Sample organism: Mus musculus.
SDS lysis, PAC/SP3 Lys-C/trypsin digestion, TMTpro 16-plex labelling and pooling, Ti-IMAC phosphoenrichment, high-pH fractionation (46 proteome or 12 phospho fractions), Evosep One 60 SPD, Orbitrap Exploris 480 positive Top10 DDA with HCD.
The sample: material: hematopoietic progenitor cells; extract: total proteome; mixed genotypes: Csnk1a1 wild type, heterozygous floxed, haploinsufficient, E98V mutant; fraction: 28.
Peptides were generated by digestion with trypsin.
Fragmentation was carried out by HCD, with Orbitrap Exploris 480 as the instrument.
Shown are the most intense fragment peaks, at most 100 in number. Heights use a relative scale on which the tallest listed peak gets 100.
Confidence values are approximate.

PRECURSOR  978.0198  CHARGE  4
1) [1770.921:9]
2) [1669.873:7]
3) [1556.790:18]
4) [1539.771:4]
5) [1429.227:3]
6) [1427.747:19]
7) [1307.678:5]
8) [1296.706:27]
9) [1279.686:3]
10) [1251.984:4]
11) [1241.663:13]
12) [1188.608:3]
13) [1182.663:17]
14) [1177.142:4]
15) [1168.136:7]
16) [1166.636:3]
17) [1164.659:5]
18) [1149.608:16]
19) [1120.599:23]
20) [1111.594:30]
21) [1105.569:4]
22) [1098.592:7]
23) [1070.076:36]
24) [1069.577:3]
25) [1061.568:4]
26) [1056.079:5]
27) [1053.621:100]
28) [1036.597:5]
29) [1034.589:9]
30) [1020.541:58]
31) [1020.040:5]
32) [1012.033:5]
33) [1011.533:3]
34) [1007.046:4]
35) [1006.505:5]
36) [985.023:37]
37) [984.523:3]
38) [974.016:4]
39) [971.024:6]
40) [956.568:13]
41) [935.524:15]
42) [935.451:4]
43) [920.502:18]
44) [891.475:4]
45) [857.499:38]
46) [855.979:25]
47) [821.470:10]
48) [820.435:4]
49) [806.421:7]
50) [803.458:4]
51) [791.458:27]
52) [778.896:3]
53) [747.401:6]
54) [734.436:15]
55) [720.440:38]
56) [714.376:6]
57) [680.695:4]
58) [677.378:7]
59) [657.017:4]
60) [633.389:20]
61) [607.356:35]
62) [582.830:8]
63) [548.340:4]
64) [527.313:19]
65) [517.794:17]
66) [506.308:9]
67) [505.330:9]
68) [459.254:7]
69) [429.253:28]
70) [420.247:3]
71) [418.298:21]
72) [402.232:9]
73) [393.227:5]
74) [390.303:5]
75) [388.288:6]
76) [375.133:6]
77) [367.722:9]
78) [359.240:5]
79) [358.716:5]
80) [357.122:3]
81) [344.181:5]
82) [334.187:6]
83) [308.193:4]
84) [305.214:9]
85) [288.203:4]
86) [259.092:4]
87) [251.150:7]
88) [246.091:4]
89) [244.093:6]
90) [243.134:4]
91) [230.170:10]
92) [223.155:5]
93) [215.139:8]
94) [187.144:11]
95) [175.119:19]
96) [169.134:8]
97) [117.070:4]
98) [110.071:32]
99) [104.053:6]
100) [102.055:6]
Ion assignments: y1 +R at 175.119, y2 +L at 288.203, y3 +A at 359.240, y4 +F at 506.308, y5 +T at 607.356, y6 +L at 720.440, y7 +H at 857.499, y7^2 at 429.253, y8 +V at 956.568, y9 +P at 1053.621, y9^2 at 527.313, y10 +E at 1182.663, y11 +N at 1296.706, y12 +M at 1427.747, y12^2 at 714.376, y13 +E at 1556.790, y13^2 at 778.896, y14 +I at 1669.873, y15 +T at 1770.921, y17^2 +AV at 971.024, b1 +[TMTpro]-L at 418.298, b2 +S at 505.330, b3 +Q at 633.389, b4 +T at 734.436, b5 +S at 821.470, b7 +NV at 1034.589, b8 +D at 1149.608, b9^2 +K[TMTpro] at 791.458, b10^2 +E at 855.979, b11^2 +E at 920.502, b12^2 +E at 985.023, b13^2 +A at 1020.541, b14^2 +V at 1070.076, b15^2 +T at 1120.599, b16^2 +I at 1177.142, b17^2 +E at 1241.663, y7-18^2 at 420.247, y9-17 at 1036.597, y10-18 at 1164.659, y10-18^2 at 582.830, y11-17 at 1279.686, y13-17 at 1539.771, y22-18^2 at 1429.227, b5-18 at 803.458, b13-18^2 at 1011.533, b13-17^2 at 1012.033, b14-17^2 at 1061.568, b15-18^2 at 1111.594, b16-18^2 at 1168.136, a1 at 390.303, TI-28 internal at 187.144, TI internal at 215.139, HL-28 internal at 223.155, IE internal at 243.134, NE internal at 244.093, MN internal at 246.091, HL internal at 251.150, EE internal at 259.092, PVH internal at 334.187, TIE internal at 344.181, EMN-18 internal at 357.122, EMN internal at 375.133, DK[TMTpro] internal at 548.340, DK[TMTpro]E internal at 677.378, DK[TMTpro]EE internal at 806.421, K[TMTpro]EEE internal at 820.435, imm(E) at 102.055, imm(M) at 104.053, imm(H) at 110.071, whole tag at 305.214
Sequence: [TMTpro]-LSQTSNVDK[TMTpro]EEEAVTIEMNEPVHLTFALR (confidence 99%)
Modified residues: a TMTpro tag on the N-terminus and a TMTpro tag on K9
Calculated monoisotopic mass: 3908.0487 Da
Bond coverage: 27 of 28
Protein: Proliferating cell nuclear antigen (Pcna, P17918)
Position in protein: 182-210
Protein's organism: Mus musculus
Measured neutral mass: 3908.050 Da
Order not fixed by the main ion series: N6-V7